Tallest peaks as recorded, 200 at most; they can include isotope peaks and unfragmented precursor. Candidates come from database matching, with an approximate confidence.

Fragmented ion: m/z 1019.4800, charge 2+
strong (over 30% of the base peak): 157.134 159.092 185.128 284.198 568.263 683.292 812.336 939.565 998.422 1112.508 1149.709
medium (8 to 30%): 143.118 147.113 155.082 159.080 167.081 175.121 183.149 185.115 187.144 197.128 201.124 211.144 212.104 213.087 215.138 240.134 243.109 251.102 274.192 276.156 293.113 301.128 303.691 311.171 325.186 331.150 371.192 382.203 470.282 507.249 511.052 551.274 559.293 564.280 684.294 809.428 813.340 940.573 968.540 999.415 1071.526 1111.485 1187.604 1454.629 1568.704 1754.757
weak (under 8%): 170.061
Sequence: AIVWNN[Deamidated]DLLWEDYEEK (prob. 95%)
PTMs: deamidation on N6 | Precursor mass error: +4.3 ppm | Explained intensity: 52% | Species: Homo sapiens | Neutral mass: 2036.945 Da | Residues the ladder does not order: A1-I2, N6-L8, Y13-E14
Annotation: y1 = 147.113, a2 = 157.134, immonium W = 159.092, b2 = 185.128, y2 = 276.156, b3 = 284.198, internal YE = 293.113, internal WN = 301.128, b4 = 470.282, y4 = 568.263, y5 = 683.292, y5 13C = 684.294, y6 = 812.336, y6 13C = 813.340, y7 = 998.422, y8 = 1111.485, y11 = 1454.629, y12 = 1568.704, y13 = 1754.757

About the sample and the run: Taxonomy: Homo sapiens. Digestion was done with trypsin. Fragmentation | HCD.